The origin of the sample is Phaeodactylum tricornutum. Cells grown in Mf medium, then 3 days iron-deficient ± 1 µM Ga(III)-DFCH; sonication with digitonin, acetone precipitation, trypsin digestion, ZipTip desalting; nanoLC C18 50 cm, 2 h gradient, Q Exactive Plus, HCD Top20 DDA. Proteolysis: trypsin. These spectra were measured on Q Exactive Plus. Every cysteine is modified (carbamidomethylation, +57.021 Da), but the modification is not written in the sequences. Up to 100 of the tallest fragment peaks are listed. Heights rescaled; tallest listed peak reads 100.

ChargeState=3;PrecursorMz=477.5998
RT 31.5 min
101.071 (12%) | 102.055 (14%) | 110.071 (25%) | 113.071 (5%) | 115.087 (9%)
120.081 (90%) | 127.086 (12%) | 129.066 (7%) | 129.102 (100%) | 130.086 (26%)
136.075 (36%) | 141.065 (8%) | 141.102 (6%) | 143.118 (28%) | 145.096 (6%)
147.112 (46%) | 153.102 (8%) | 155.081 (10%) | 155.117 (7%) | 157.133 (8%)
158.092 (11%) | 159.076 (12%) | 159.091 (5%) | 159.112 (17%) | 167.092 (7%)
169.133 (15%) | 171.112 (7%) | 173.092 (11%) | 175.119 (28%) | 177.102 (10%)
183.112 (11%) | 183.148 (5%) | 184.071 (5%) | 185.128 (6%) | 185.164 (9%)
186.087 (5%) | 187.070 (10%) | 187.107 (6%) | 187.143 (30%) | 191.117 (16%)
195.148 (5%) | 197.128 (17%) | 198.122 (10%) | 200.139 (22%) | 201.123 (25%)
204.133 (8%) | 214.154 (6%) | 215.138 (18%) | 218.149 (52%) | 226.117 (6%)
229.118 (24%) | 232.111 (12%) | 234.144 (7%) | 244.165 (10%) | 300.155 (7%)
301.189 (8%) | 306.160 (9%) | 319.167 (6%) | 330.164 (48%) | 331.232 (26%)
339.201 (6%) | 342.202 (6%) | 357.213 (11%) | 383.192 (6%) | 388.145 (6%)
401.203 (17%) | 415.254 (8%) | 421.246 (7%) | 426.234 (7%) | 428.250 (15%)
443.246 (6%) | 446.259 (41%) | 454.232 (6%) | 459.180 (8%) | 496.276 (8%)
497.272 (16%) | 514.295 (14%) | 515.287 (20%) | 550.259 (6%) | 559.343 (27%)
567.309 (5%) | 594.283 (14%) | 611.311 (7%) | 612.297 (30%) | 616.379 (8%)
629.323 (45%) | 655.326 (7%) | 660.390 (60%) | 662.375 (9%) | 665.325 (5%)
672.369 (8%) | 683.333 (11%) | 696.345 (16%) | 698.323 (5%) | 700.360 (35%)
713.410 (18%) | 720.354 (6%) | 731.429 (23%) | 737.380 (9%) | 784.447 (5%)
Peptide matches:
* KLDASNAATLDIAK - near certain
Molecular formula: C61H107N17O22
Theoretical neutral mass: 1429.7777 Da
Precursor mass error: -0.1 ppm
Matched intensity: 48%
Bonds covered: 10 of 13
Protein: Transaldolase (PTTT1_LOCUS7228, A0A8J9X1Q8)
Residues: 188-201
Protein's organism: Phaeodactylum tricornutum
Precursor neutral mass: 1429.778 Da
Residues the ladder does not order: K1-D3, S5-N6
Interpreted peaks: y1-H2O = 129.10; y1-NH3 = 130.09; y1 = 147.11; y2-H2O = 200.14; y2-NH3 = 201.12; y2 = 218.15; LDA internal = 300.16; b6-H2O 2+ = 306.16; TLD internal = 330.16; y3 = 331.23; b3-H2O = 339.20; LDI internal = 342.20; b3 = 357.21; DASN internal = 388.15; ATLD internal = 401.20; b4 = 428.25; TLDI internal = 443.25; y4 = 446.26; b5-H2O = 497.27; y5 = 559.34; b6-H2O = 611.31; b6-NH3 = 612.30; b6 = 629.32; y6 = 660.39; a7 = 672.37; b7-NH3 = 683.33; b7 = 700.36; y7-H2O = 713.41; y7 = 731.43; y8-H2O = 784.45